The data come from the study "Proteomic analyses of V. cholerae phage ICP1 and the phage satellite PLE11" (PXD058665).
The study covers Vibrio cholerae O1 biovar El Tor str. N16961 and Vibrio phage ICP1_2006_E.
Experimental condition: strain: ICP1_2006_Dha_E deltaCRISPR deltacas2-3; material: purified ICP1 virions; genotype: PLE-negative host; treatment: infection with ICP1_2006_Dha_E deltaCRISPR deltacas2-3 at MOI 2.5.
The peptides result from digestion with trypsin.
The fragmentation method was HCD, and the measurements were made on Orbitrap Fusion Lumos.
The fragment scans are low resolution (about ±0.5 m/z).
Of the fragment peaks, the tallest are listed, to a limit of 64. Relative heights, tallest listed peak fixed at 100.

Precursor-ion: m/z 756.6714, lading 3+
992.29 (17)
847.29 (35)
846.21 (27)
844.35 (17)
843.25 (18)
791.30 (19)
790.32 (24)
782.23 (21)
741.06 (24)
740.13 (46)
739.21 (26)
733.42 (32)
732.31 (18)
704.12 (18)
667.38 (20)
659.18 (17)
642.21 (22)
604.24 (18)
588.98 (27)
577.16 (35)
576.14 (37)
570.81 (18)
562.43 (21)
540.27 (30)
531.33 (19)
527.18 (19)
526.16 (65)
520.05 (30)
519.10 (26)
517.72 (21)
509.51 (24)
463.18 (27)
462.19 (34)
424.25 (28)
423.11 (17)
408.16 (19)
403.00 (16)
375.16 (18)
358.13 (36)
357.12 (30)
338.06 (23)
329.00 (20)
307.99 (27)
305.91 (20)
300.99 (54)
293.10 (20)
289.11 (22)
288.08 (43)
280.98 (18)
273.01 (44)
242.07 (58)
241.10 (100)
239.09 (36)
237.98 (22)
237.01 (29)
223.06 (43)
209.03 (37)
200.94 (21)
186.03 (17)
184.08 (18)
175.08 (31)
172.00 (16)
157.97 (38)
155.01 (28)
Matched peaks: 175.08 y1 | 273.01 a2 | 288.08 y2 | 300.99 b2 | 375.16 y3 | 462.19 y4 | 517.72 b11^2+ | 732.31 y8 | 740.13 b17^2+ | 846.21 y10 or b8-NH3
Peptide matches:
- HYSSSR[Deamidated]SGGGGGGGGC[Carbamidomethyl]GGGGGVSSLR, probability 30%
- none of these, probability 70%